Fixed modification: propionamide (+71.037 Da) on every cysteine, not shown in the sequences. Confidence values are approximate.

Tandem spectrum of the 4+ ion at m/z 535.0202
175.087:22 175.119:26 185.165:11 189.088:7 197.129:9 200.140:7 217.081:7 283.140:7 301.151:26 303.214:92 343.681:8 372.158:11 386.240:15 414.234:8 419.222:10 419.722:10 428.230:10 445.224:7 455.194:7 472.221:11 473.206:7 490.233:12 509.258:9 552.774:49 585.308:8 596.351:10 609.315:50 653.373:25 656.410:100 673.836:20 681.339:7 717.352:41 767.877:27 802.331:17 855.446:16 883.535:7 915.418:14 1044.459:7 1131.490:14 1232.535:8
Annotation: 175.12 y1; 189.09 internal TS; 217.08 internal SE; 303.21 y2; 372.16 b3-NH3; 445.22 y7²⁺; 472.22 b4-H2O; 473.21 b4-NH3; 490.23 b4; 509.26 y8²⁺; 552.77 y9²⁺; 585.31 b5-H2O; 609.32 y10²⁺; 673.84 y11²⁺; 717.35 y12²⁺; 767.88 y13²⁺
Candidates, best first:
- QLM(ox)TLTSELSQARDEN(deam)KR | 95%
Modifications: oxidation on M3 and deamidation on N16; Molecular formula: C86H149N27O34S; Calculated mass: 2136.0481 Da; Error: +1.7 ppm; Explained intensity: 50%; Backbone bonds with an ion: 10 of 17; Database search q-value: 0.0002; Source protein: Ezrin (EZR, P31976); Location: 525-542; Taxon: Bos taurus; Observed mass: 2136.052 Da; Residues whose order the peaks leave open: Q1-T4, A12-N16

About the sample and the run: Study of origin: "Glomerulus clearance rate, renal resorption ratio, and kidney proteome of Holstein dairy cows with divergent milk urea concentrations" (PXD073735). Organism: Bos taurus. Conditions of this sample: strain: German Holstein; material: kidney cortex and medulla; medium: total mixed ration, 15% crude protein. Protein cleavage by trypsin. Tandem mass spectra were obtained on Q Exactive HF.